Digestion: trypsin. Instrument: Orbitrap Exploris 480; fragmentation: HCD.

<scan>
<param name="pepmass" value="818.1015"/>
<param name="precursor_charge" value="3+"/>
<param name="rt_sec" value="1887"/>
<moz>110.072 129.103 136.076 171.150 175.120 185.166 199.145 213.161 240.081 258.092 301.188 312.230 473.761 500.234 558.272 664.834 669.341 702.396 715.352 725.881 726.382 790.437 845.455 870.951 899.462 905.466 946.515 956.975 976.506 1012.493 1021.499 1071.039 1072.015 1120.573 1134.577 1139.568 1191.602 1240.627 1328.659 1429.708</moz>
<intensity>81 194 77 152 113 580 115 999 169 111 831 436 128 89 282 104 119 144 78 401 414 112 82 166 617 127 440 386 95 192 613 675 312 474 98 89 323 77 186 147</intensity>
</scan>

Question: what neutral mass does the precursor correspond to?
Applying (m/z − 1.00728) × 3 yields 2451.283 Da.

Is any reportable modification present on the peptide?
No modifications to list.

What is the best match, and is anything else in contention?
VLVVEDGPTLTHGGMPFGAASVAAR (0.99)

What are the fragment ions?
y1 (175.120) | y8 (702.396) | y10 (946.515) | y10(2+) (473.761) | y12 (1134.577) | y13 (1191.602) | y14 (1328.659) | y14(2+) (664.834) | y15 (1429.708) | y15(2+) (715.352) | y18(2+) (870.951) | y19(2+) (899.462) | y20(2+) (956.975) | y21(2+) (1021.499) | y22(2+) (1071.039) | y23(2+) (1120.573) | b2 (213.161) | b3 (312.230) | y21-18(2+) (1012.493) | a2 (185.166) | int VV-28 (171.150) | int VV (199.145) | Imm-H (110.072)

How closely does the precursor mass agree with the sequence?
m/z calculated: 818.0933. Resulting error: +10.0 ppm.

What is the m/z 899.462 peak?
Peak m/z 899.462 -> y19(2+): the last 19 residues (GPTLTHGGMPFGAASVAAR), charge 2+.

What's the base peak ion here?
Peak m/z 213.161 -> b2: the first 2 residues (VL), charge 1+.